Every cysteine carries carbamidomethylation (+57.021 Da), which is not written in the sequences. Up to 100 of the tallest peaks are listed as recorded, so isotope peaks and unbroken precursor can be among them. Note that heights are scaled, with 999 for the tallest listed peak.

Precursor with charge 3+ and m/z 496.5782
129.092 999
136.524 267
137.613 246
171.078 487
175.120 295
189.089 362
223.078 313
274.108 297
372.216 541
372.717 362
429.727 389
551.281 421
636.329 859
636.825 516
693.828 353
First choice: TDGLQDDANRLNR - 0.99
Mods: none
Chemical formula: C58H98N22O24
Monoisotopic mass: 1486.7124 Da
Precursor mass error: +0.2 ppm
Intensity explained: 66%
Bond coverage: 7 of 12
Protein match: Probable transketolase (tkt, P22976)
Protein positions: 388-400
Taxon: Streptococcus pneumoniae
Assigned peaks:
175.120	y1
372.216	y6++
429.727	y7++
551.281	y9++
636.329	y11++
693.828	y12++
274.108	b3
189.089	a2
372.717	y6++ M+1
636.825	y11++ M+1

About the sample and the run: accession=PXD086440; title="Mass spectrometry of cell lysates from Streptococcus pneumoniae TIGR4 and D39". The study covers Streptococcus pneumoniae TIGR4 and Streptococcus pneumoniae D39. Proteolysis: trypsin. Acquisition was done on Q Exactive HF.